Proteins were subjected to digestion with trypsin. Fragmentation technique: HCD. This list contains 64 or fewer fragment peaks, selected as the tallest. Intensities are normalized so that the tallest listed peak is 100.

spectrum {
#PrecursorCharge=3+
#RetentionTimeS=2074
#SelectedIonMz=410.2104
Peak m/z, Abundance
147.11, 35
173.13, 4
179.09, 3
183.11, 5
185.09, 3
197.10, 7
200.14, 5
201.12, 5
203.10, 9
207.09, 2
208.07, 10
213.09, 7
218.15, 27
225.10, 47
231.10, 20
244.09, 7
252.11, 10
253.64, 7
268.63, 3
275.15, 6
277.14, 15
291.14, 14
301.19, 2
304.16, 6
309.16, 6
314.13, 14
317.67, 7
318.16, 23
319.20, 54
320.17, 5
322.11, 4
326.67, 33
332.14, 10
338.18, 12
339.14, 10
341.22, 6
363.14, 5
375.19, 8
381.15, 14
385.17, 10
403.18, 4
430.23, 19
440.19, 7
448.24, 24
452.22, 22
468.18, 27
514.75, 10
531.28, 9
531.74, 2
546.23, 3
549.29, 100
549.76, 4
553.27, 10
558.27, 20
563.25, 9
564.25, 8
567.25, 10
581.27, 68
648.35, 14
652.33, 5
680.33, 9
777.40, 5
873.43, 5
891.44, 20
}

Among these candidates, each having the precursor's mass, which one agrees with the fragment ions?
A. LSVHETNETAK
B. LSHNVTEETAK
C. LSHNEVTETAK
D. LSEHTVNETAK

Answer: C
Compare the matched b and y ions: 7 for A, 13 for B, 17 for C and 7 for D.

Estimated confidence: almost certain, 99%
Matched peaks:
y1 147.11
a2 173.13
b2-H2O 183.11
internal-SH-CO 197.10
y2-H2O 200.14
b2 201.12
internal-TE-CO 203.10
internal-SH-H2O 207.09
internal-TE-H2O 213.09
y2 218.15
internal-SH 225.10
internal-TE 231.10
internal-NE 244.09
internal-HN 252.11
y5^2 275.15
b5^2 291.14
y3-H2O 301.19
internal-TET-H2O 314.13
y3 319.20
b3-H2O 320.17
internal-TET 332.14
b3 338.18
internal-SHN 339.14
internal-HNE-H2O 363.14
internal-HNE 381.15
internal-TETA 403.18
y4-H2O 430.23
y4 448.24
b4 452.22
internal-SHNE 468.18
y9^2 514.75
y5-H2O 531.28
y5 549.29
a5 553.27
y10^2 558.27
b5-H2O 563.25
b5 581.27
y6 648.35
a6 652.33
b6 680.33
y7 777.40
y8-H2O 873.43
y8 891.44